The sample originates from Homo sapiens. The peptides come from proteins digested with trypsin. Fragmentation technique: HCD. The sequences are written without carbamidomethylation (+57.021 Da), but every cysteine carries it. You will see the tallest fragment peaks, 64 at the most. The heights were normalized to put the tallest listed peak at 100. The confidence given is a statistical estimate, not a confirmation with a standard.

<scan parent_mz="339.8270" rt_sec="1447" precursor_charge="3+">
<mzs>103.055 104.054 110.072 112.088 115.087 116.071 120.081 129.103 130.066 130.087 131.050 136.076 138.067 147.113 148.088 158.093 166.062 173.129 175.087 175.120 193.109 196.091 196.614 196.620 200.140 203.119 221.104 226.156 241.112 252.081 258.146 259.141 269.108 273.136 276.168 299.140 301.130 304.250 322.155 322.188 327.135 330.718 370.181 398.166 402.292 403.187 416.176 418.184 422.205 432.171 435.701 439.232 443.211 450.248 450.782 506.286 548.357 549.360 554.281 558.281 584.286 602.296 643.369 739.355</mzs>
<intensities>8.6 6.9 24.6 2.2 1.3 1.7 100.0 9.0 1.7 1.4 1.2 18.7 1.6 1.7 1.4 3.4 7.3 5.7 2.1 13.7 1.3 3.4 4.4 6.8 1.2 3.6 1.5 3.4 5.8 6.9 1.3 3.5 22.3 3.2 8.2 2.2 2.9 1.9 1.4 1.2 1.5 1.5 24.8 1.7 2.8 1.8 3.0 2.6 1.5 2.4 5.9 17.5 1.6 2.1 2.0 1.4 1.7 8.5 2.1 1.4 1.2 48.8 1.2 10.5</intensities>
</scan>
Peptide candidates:
1) FMHYYTR, 0.99
Mods: none
Chemical formula: C48H64N12O11S
Monoisotopic mass: 1016.4538 Da
Cleavages seen: 6 of 6
From protein: Ankyrin repeat and IBR domain-containing protein 1 (ANKIB1, Q9P2G1)
Location: 598-604
Protein's organism: Homo sapiens
Measured neutral mass: 1016.459 Da
Order taken from the database: none
Fragment annotation:
m/z 104.054: imm(M)
m/z 110.072: imm(H)
m/z 112.088: imm(R-NH3)
m/z 120.081: imm(F)
m/z 136.076: imm(Y)
m/z 158.093: y1-NH3
m/z 175.120: y1
m/z 241.112: internal MH-CO
m/z 259.141: y2-NH3
m/z 269.108: internal MH
m/z 273.136: internal HY-CO
m/z 276.168: y2
m/z 299.140: internal YY-CO
m/z 301.130: internal HY
m/z 327.135: internal YY
m/z 370.181: y5^2
m/z 398.166: b3-H2O
m/z 416.176: b3
m/z 422.205: y3-NH3
m/z 432.171: internal MHY
m/z 435.701: y6^2
m/z 439.232: y3
m/z 584.286: y4-H2O
m/z 602.296: y4
m/z 739.355: y5